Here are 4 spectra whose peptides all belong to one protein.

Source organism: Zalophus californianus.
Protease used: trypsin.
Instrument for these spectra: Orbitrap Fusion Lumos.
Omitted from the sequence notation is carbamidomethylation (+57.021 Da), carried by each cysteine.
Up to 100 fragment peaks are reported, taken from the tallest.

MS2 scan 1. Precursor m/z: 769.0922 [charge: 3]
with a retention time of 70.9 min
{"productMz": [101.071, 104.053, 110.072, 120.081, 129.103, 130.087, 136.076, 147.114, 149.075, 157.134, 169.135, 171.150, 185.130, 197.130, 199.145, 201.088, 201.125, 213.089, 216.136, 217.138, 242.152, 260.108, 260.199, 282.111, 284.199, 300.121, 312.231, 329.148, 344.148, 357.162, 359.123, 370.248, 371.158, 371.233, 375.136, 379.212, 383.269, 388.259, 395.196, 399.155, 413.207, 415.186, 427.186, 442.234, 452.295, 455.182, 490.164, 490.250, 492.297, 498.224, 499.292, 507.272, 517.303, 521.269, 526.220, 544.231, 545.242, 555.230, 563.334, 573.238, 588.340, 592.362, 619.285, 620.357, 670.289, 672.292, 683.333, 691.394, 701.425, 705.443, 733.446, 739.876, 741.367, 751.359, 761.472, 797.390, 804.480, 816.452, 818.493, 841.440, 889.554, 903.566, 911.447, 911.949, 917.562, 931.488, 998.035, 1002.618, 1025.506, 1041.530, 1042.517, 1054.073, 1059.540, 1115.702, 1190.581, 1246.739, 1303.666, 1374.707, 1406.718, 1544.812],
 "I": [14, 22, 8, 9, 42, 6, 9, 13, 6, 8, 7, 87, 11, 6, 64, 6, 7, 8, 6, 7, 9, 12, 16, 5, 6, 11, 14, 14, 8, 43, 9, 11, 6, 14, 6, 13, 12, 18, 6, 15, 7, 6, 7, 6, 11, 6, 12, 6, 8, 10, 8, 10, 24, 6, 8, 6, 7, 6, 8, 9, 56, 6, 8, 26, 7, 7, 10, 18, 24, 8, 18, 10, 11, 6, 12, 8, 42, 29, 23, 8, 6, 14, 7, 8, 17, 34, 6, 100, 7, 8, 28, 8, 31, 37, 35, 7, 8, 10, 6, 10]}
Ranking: {"VVIALQHGLAIMQDDIAEQLK": "99%"}
Peak labels: 147.11 [y1] | 260.20 [y2] | 388.26 [y3] | 517.30 [y4] | 588.34 [y5] | 701.43 [y6] | 816.45 [y7] | 931.49 [y8] | 1059.54 [y9] | 1190.58 [y10] | 1303.67 [y11] | 1374.71 [y12] | 1544.81 [y14] | 841.44 [y15++] | 1054.07 [y19++] | 199.15 [b2] | 312.23 [b3] | 383.27 [b4] | 761.47 [b7] | 818.49 [b8] | 1002.62 [b10] | 1115.70 [b11] | 1246.74 [b12] | 129.10 [y1-H2O] | 130.09 [y1-NH3] | 370.25 [y3-H2O] | 371.23 [y3-NH3] | 499.29 [y4-H2O] | 1041.53 [y9-H2O] | 1042.52 [y9-NH3] | 521.27 [y9-H2O++] | 171.15 [a2] | 157.13 [IA-CO internal] | 185.13 [IA internal] | 201.09 [AE internal] | 242.15 [LQ internal] | 260.11 [MQ internal] | 284.20 [VIA internal] | 329.15 [AEQ internal] | 344.15 [DDI internal] | 359.12 [QDD internal] | 375.14 [MQD internal] | 379.21 [LQH internal] | 415.19 [DDIA internal] | 442.23 [IAEQ internal] | 490.16 [MQDD internal] | 101.07 [imm Q] | 104.05 [imm M] | 110.07 [imm H]

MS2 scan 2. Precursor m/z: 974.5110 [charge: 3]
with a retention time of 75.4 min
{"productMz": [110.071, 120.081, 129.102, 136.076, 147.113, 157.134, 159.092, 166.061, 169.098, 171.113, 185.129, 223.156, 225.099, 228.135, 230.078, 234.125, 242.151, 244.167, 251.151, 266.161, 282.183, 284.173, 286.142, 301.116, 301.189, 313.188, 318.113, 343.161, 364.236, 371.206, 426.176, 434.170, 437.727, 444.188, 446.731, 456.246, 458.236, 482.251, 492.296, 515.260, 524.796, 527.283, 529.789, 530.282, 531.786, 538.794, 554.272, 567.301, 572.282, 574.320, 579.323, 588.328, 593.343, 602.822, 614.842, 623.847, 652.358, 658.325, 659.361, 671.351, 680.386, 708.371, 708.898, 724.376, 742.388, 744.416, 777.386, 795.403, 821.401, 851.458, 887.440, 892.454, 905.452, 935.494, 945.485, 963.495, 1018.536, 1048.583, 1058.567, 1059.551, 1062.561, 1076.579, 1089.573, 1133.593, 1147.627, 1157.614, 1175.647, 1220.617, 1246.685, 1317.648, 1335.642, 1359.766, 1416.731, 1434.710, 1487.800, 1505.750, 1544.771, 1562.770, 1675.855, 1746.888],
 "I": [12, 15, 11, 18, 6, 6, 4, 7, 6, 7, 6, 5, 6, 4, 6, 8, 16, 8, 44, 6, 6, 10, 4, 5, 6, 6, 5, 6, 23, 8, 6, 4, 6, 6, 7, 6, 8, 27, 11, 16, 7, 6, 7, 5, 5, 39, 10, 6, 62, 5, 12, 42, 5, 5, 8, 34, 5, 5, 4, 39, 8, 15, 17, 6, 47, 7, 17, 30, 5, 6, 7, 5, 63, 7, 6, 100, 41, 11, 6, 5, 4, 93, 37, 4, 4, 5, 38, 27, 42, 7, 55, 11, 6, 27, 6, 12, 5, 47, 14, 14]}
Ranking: {"LHLQTDSPALVALGAVDMALYAVGGSSHK": "99%"}
Peak labels: 147.11 [y1] | 284.17 [y2] | 371.21 [y3] | 458.24 [y4] | 515.26 [y5] | 572.28 [y6] | 671.35 [y7] | 742.39 [y8] | 905.45 [y9] | 1018.54 [y10] | 1089.57 [y11] | 1220.62 [y12] | 1335.64 [y13] | 1434.71 [y14] | 1505.75 [y15] | 1562.77 [y16] | 1675.86 [y17] | 1746.89 [y18] | 251.15 [b2] | 364.24 [b3] | 492.30 [b4] | 593.34 [b5] | 708.37 [b6] | 795.40 [b7] | 892.45 [b8] | 446.73 [b8++] | 963.50 [b9] | 482.25 [b9++] | 1076.58 [b10] | 538.79 [b10++] | 1175.65 [b11] | 588.33 [b11++] | 1246.69 [b12] | 623.85 [b12++] | 1359.77 [b13] | 680.39 [b13++] | 708.90 [b14++] | 744.42 [b15++] | 851.46 [b17++] | 129.10 [y1-H2O] | 266.16 [y2-H2O] | 554.27 [y6-H2O] | 724.38 [y8-H2O] | 887.44 [y9-H2O] | 1544.77 [y16-H2O] | 777.39 [b7-H2O] | 437.73 [b8-H2O++] | 945.49 [b9-H2O] | 1058.57 [b10-H2O] | 1059.55 [b10-NH3] | 529.79 [b10-H2O++] | 530.28 [b10-NH3++] | 579.32 [b11-H2O++] | 614.84 [b12-H2O++] | 223.16 [a2] | 935.49 [a9] | 1048.58 [a10] | 157.13 [AL-CO internal] | 169.10 [PA internal] | 171.11 [VA internal] | 185.13 [AL internal] | 225.10 [SH internal] | 228.14 [GAV internal] | 242.15 [LQ internal] | 282.18 [PAL internal] | 286.14 [AVD internal] | 313.19 [ALGA internal] | 318.11 [DMA internal] | 343.16 [GAVD internal] | 110.07 [imm H] | 136.08 [imm Y]

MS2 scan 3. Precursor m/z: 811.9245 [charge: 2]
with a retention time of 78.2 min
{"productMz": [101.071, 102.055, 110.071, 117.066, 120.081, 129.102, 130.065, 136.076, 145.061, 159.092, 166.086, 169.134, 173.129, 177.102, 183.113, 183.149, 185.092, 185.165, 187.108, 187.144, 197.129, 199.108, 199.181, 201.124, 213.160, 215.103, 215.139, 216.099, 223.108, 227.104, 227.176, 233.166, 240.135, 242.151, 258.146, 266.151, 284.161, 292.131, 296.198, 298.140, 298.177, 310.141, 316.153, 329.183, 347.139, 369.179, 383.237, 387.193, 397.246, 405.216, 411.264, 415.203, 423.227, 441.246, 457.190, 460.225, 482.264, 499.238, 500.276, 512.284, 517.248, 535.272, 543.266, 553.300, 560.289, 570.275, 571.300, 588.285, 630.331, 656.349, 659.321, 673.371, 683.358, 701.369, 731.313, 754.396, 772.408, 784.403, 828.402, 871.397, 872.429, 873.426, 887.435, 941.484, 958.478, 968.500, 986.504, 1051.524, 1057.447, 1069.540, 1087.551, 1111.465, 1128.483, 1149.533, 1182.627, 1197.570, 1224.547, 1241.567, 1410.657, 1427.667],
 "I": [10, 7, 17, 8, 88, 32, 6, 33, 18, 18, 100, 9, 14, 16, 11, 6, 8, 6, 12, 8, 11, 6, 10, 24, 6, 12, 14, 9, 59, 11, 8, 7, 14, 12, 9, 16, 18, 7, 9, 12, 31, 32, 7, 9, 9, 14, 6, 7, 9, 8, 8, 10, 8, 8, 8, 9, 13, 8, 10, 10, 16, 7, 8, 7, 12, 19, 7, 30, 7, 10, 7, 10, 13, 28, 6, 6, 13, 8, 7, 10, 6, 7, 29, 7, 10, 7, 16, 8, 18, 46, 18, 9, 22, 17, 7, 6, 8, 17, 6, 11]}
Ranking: {"AGLSGMAIADVTLLSGF": "99%"}
Peak labels: 166.09 [y1] | 223.11 [y2] | 310.14 [y3] | 423.23 [y4] | 242.15 [b3] | 329.18 [b4] | 517.25 [b6] | 588.29 [b7] | 701.37 [b8] | 772.41 [b9] | 887.44 [b10] | 986.50 [b11] | 1087.55 [b12] | 292.13 [y3-H2O] | 405.22 [y4-H2O] | 499.24 [b6-H2O] | 570.28 [b7-H2O] | 683.36 [b8-H2O] | 754.40 [b9-H2O] | 968.50 [b11-H2O] | 1069.54 [b12-H2O] | 1182.63 [b13-H2O] | 101.07 [a2] | 560.29 [a7] | 673.37 [a8] | 117.07 [SG-CO internal] | 145.06 [SG internal] | 173.13 [LS-CO internal] | 183.11 [LS-H2O internal] | 187.11 [DV-CO internal] | 187.14 [TL-CO internal] | 197.13 [TL-H2O internal] | 199.18 [LL-CO internal] | 201.12 [LS internal] | 215.10 [DV internal] | 215.14 [TL internal] | 227.18 [LL internal] | 240.14 [GLS-H2O internal] | 258.15 [GLS internal] | 298.14 [DVT-H2O internal] | 316.15 [DVT internal] | 347.14 [SGMA internal] | 120.08 [imm F]

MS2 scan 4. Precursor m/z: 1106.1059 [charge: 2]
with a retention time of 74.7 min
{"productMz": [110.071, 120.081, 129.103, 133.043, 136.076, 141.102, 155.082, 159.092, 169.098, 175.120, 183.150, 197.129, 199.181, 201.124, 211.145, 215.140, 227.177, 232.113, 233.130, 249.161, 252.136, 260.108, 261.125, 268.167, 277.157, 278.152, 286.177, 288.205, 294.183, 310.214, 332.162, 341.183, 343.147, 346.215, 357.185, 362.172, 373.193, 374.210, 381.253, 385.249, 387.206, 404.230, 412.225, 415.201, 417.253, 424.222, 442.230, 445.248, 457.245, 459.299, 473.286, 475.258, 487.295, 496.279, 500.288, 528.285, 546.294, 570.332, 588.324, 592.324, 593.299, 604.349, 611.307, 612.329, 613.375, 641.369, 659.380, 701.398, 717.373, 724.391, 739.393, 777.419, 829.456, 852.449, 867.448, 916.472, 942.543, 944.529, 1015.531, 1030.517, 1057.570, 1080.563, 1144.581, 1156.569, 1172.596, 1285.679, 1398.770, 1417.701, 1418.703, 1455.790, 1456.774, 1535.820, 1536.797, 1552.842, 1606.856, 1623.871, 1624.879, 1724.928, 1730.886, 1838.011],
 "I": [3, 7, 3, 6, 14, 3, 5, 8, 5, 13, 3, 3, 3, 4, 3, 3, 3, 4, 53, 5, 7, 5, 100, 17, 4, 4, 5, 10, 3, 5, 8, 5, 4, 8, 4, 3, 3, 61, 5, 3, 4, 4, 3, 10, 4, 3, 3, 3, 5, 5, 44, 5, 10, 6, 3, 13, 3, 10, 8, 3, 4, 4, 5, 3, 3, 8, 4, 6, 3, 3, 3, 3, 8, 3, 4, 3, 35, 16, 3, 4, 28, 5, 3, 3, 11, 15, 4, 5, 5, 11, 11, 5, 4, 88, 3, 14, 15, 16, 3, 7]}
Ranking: {"PYILTAPGILDDIQLDVQAR": "99%"}
Peak labels: 175.12 [y1] | 473.29 [y4] | 701.40 [y6] | 829.46 [y7] | 942.54 [y8] | 1057.57 [y9] | 1172.60 [y10] | 1285.68 [y11] | 1398.77 [y12] | 1455.79 [y13] | 1552.84 [y14] | 1623.87 [y15] | 1724.93 [y16] | 261.13 [b2] | 374.21 [b3] | 487.30 [b4] | 659.38 [b6] | 1838.01 [b17] | 1535.82 [y14-NH3] | 570.33 [b5-H2O] | 641.37 [b6-H2O] | 233.13 [a2] | 346.22 [a3] | 459.30 [a4] | 141.10 [AP-CO internal] | 155.08 [PG internal] | 169.10 [AP internal] | 197.13 [LT-H2O internal] | 199.18 [IL-CO internal] | 215.14 [LT internal] | 227.18 [IL internal] | 249.16 [YI-CO internal] | 268.17 [PGI internal] | 277.16 [YI internal] | 286.18 [LTA internal] | 381.25 [PGIL internal] | 496.28 [PGILD internal] | 611.31 [PGILDD internal] | 136.08 [imm Y] | 1624.88 [y15 M+1]

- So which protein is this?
  Complement C4-B-like (LOC113927201, A0A6J2DQU4).